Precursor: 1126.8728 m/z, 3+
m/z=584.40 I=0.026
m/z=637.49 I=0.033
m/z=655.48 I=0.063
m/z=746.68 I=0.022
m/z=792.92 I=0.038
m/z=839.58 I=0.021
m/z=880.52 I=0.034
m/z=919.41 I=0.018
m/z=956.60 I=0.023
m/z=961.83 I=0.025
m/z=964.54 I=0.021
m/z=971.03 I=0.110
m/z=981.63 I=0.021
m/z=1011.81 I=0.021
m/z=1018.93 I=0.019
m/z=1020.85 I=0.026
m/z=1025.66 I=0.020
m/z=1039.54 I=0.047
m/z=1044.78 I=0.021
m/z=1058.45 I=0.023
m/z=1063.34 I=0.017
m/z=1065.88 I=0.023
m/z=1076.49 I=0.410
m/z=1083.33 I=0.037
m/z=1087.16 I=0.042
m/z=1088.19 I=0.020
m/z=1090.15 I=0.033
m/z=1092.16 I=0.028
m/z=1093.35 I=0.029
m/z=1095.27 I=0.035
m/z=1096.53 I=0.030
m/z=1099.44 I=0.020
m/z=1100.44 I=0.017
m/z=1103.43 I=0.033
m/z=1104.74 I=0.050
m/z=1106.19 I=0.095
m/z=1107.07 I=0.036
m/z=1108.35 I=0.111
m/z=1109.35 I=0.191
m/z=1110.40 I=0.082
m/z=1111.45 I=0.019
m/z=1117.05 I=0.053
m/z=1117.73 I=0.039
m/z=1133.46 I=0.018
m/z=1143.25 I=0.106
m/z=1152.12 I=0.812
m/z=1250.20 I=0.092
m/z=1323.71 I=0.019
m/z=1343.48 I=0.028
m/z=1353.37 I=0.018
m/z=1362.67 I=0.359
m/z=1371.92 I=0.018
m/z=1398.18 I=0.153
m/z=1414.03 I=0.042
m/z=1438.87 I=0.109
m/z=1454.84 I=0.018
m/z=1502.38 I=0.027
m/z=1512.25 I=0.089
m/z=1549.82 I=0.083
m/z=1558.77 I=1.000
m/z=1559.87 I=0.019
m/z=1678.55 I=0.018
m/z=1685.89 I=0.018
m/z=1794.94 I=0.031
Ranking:
* VGAGAPMAPGAPVPPPAPSATPDFTM(ox)GDAKDDLPF, probable, 90%
Modified residues: oxidation on M26 | Error: +0.5 ppm | Intensity explained: 69% | Bonds covered: 9 of 34 | From protein: DUF3127 domain-containing protein (DW011_20570, A0A0P0EZ05) | Organism: Bacteroides thetaiotaomicron
Peaks accounted for:
y14++: 792.92
y18++: 971.03
y22++: 1152.12
y24++: 1250.20
y27++: 1362.67
y28++: 1398.18
y30++: 1512.25
b7: 584.40
b8: 655.48
b11: 880.52
b13: 1076.49
b17: 1438.87
b21: 1794.94
b32++: 1502.38
b33++: 1558.77
y22-H2O++: 1143.25
b8-H2O: 637.49
b33-H2O++: 1549.82

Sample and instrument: Species: Bacteroides thetaiotaomicron. Peptides were generated by digestion with trypsin. The mass spectrometer used was LTQ Orbitrap Classic, with CID as the fragmentation method. MS2 resolution: low (0.5 m/z tolerance).